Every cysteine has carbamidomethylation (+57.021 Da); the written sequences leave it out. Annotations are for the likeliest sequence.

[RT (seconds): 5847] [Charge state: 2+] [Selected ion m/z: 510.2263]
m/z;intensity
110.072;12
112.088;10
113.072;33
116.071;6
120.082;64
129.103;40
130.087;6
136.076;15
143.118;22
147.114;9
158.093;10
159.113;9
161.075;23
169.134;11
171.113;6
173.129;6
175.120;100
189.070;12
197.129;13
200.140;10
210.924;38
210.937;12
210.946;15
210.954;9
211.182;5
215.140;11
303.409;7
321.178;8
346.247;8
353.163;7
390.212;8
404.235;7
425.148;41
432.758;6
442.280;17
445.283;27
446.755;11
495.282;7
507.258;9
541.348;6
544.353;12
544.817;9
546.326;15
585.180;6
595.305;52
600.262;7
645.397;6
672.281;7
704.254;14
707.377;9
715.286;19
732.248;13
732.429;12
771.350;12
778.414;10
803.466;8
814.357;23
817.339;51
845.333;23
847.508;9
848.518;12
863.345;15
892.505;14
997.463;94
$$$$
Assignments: 175.120 [y1 +R] | 595.305 [y4 +CFI] | 189.070 [b2 +GM] | 425.148 [b4 +VD[Cation:Na]] | 585.180 [b5 +C] | 732.248 [b6 +F] | 845.333 [b7 +I] | 158.093 [y1-NH3] | 715.286 [y5-NH3] | 814.357 [y6-NH3] | 161.075 [a2] | 704.254 [a6] | 817.339 [a7] | 112.088 [imm R-NH3] | 120.082 [imm F]
Shortlist:
1. GMVDCFIR with a sodium ion in place of a proton (+21.982 Da); the site is not settled	fairly confident, 90%
Protein: ADP,ATP carrier protein (sesB, Q26365)
Protein's organism: Drosophila melanogaster
Precursor neutral mass: 1018.438 Da

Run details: Biological source: Drosophila melanogaster. The study maps mitochondrial protein methylation in Drosophila larvae using stable isotope labelling of amino acids in flies (methyl-SILAF) on holidic food. These runs appear to test whether folate species contribute methyl groups to proteins: larvae were fed heavy-labelled serine and total lysates were compared with a background run. Digested with trypsin. Fragment ions were generated by HCD.